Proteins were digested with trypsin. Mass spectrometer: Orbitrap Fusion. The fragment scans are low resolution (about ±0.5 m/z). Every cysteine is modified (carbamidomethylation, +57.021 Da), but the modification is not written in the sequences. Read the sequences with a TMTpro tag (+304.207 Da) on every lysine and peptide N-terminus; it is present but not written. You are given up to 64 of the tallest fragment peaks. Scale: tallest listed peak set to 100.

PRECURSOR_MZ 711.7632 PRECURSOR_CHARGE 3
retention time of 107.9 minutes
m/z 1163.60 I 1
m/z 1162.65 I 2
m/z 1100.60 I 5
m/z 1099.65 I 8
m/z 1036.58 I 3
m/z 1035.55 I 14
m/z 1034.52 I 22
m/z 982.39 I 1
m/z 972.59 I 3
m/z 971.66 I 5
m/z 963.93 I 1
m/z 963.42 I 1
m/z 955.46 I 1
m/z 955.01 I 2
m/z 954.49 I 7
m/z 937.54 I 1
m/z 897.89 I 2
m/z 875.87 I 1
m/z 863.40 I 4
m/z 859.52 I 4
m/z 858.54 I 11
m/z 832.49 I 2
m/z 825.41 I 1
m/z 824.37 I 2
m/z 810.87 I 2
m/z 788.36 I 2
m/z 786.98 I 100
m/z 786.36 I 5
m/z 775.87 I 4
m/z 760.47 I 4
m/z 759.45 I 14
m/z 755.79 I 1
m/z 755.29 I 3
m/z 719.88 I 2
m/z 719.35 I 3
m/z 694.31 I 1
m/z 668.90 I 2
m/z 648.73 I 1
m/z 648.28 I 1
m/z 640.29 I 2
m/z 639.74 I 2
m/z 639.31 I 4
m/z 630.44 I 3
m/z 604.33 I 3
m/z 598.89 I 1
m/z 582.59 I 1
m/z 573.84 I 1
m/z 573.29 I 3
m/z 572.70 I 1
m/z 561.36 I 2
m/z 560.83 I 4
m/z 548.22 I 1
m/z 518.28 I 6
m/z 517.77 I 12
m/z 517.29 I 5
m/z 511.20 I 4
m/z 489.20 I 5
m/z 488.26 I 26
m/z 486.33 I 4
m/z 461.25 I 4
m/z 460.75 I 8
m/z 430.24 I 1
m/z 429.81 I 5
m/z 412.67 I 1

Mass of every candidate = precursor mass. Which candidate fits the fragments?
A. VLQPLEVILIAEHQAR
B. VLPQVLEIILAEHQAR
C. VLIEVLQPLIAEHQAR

The peptide is VLIEVLQPLIAEHQAR (C). b and y ion matches: 7 for A, 8 for B and 14 for C.

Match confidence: 99%
Matched peaks: y(4) (511.20), b(2) (517.29), y(9)²⁺ (517.77), b(3) (630.44), b(4) (759.45), b(4) M+1 (760.47), y(7) (824.37), y(7) M+1 (825.41), b(5) (858.54), b(5) M+1 (859.52), b(6) (971.66), b(6) M+1 (972.59), y(9) (1034.52), y(9) M+1 (1035.55), b(7) (1099.65), b(7) M+1 (1100.60)